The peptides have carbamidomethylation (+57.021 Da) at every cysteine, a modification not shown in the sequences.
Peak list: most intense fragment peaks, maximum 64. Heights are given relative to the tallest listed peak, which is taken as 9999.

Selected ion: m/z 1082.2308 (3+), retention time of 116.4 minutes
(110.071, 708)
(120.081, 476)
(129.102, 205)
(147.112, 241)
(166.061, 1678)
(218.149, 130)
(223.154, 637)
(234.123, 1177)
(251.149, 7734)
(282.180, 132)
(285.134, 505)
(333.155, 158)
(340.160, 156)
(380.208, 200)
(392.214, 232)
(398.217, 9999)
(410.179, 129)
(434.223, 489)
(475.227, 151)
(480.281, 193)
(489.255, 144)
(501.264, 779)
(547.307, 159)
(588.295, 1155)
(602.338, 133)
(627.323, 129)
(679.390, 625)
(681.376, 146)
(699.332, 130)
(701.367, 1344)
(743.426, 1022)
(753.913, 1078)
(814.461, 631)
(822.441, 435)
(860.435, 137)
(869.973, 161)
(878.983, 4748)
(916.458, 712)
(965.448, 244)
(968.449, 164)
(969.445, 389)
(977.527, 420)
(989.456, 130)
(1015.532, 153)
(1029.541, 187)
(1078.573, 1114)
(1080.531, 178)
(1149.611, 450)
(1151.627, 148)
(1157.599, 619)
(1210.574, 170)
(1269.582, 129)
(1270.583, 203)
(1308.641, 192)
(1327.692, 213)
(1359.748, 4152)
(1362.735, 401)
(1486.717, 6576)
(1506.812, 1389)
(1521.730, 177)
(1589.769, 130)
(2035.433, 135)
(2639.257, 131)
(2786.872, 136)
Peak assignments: immonium H 110.071, immonium F 120.081, y1-H2O 129.102, y1 147.112, internal PLA 282.180, internal IHF 398.217, y4 434.223, y5 547.307, y7 743.426, y14(2+) 753.913, y8 814.461, y15(2+) 822.441, y16-H2O(2+) 869.973, y16(2+) 878.983, y9 977.527, y10 1078.573, y11 1149.611, y13 1359.748, y14 1506.812
Leading candidate: [+42.0106]-TEFQTNLVPYPRIHFPLATYAPVISAEK (90%)
Modifications: acetylation on the N-terminus; Chemical formula: C153H230N36O42; Share of listed intensity explained: 49%

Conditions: Species sampled: Homo sapiens. Ion dissociation was performed by HCD.